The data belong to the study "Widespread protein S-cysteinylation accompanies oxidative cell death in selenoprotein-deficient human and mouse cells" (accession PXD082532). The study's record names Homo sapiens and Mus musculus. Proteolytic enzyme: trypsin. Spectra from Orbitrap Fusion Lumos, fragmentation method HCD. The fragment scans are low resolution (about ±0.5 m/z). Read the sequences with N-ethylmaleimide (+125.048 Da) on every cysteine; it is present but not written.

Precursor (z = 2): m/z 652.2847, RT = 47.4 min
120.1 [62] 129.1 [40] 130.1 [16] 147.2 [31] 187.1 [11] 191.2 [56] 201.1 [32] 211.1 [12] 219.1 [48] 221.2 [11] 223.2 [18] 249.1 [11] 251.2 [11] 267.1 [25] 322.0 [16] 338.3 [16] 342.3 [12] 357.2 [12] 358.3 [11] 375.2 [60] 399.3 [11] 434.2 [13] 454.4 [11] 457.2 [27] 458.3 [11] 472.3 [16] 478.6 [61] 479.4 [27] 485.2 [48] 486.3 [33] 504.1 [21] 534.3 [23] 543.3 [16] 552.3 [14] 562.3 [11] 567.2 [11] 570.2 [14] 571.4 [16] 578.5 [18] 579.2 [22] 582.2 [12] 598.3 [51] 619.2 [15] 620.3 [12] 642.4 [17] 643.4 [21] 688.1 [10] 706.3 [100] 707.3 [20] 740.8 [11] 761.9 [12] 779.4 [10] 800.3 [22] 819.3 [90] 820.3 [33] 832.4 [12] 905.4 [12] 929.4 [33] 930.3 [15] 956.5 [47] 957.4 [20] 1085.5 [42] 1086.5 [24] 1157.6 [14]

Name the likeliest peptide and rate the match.
FAEHISDECK
Probability: 99%

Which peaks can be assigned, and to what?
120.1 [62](?) 129.1 [40](y1-H2O) 130.1 [16](?) 147.2 [31](y1) 187.1 [11](?) 191.2 [56](a2) 201.1 [32](b2-H2O) 211.1 [12](?) 219.1 [48](b2) 221.2 [11](?) 223.2 [18](?) 249.1 [11](?) 251.2 [11](?) 267.1 [25](?) 322.0 [16](?) 338.3 [16](?) 342.3 [12](?) 357.2 [12](y2-H2O) 358.3 [11](?) 375.2 [60](y2) 399.3 [11](?) 434.2 [13](?) 454.4 [11](?) 457.2 [27](a4) 458.3 [11](?) 472.3 [16](?) 478.6 [61](y7 2+) 479.4 [27](?) 485.2 [48](b4) 486.3 [33](?) 504.1 [21](y3) 534.3 [23](?) 543.3 [16](y8 2+) 552.3 [14](?) 562.3 [11](?) 567.2 [11](?) 570.2 [14](?) 571.4 [16](?) 578.5 [18](?) 579.2 [22](?) 582.2 [12](?) 598.3 [51](b5) 619.2 [15](y4) 620.3 [12](?) 642.4 [17](?) 643.4 [21](parent-H2O 2+) 688.1 [10](?) 706.3 [100](y5) 707.3 [20](y5 13C) 740.8 [11](?) 761.9 [12](?) 779.4 [10](?) 800.3 [22](b7) 819.3 [90](y6) 820.3 [33](y6 13C) 832.4 [12](?) 905.4 [12](?) 929.4 [33](b8) 930.3 [15](b8 13C) 956.5 [47](y7) 957.4 [20](y7 13C) 1085.5 [42](y8) 1086.5 [24](y8 13C) 1157.6 [14](b9)

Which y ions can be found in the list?
y1, y2, y3, y4, y5, y6, y7 and y8.

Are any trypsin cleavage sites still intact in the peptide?
It has none.

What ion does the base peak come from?
That's y5 at m/z 706.3, in other words the last 5 residues (SDECK), charge 1+.